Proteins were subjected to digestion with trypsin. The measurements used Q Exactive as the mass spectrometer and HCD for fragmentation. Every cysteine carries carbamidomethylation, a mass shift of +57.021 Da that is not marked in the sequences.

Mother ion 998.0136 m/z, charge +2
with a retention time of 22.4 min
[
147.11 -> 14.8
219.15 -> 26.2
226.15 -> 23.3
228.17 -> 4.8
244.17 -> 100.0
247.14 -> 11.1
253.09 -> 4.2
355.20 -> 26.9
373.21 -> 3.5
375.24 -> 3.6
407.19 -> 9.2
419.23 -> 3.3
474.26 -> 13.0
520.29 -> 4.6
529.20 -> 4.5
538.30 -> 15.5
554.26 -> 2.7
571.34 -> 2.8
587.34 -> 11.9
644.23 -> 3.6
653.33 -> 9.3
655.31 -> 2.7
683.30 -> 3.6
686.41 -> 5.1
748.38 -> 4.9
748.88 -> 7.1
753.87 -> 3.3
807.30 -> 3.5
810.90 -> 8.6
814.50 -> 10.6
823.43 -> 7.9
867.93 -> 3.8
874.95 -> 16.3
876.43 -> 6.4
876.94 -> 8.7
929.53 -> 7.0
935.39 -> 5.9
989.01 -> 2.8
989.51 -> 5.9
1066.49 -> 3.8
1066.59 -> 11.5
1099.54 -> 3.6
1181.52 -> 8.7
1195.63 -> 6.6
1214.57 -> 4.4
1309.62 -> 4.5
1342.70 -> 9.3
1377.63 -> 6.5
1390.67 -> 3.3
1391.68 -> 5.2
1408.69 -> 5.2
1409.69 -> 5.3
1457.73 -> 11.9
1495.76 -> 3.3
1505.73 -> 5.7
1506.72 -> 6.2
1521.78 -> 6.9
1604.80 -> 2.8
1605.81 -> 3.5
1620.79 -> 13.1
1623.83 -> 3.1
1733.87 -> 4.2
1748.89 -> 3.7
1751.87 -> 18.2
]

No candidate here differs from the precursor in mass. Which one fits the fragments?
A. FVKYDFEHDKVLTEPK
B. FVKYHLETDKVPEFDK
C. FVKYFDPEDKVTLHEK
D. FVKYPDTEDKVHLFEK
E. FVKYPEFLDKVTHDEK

A, FVKYDFEHDKVLTEPK. Matched fragment ions of the b and y series: 28 for A, 10 for B, 10 for C, 9 for D and 9 for E.

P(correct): 99%
Explained peaks: 147.11 (y1 +K) | 244.17 (y2 +P) | 373.21 (y3 +E) | 474.26 (y4 +T) | 587.34 (y5 +L) | 686.41 (y6 +V) | 814.50 (y7 +K) | 929.53 (y8 +D) | 1066.59 (y9 +H) | 1195.63 (y10 +E) | 1342.70 (y11 +F) | 1457.73 (y12 +D) | 1620.79 (y13 +Y) | 810.90 (y13++) | 1748.89 (y14 +K) | 874.95 (y14++) | 247.14 (b2 +FV) | 375.24 (b3 +K) | 538.30 (b4 +Y) | 653.33 (b5 +D) | 1066.49 (b8 +FEH) | 1181.52 (b9 +D) | 1309.62 (b10 +K) | 655.31 (b10++) | 1408.69 (b11 +V) | 1521.78 (b12 +L) | 1751.87 (b14 +TE) | 876.43 (b14++) | 226.15 (y2-H2O) | 355.20 (y3-H2O) | 520.29 (b4-H2O) | 1390.67 (b11-H2O) | 1604.80 (b13-H2O) | 1733.87 (b14-H2O) | 867.93 (b14-NH3++) | 219.15 (a2) | 989.01 (precursor-H2O++) | 989.51 (precursor-NH3++) | 228.17 (VK internal) | 253.09 (HD internal) | 407.19 (KYD internal) | 529.20 (DFEH internal) | 554.26 (KYDF internal) | 876.94 (b14++ isotope) | 1391.68 (b11-H2O isotope) | 1409.69 (b11 isotope) | 1605.81 (b13-H2O isotope)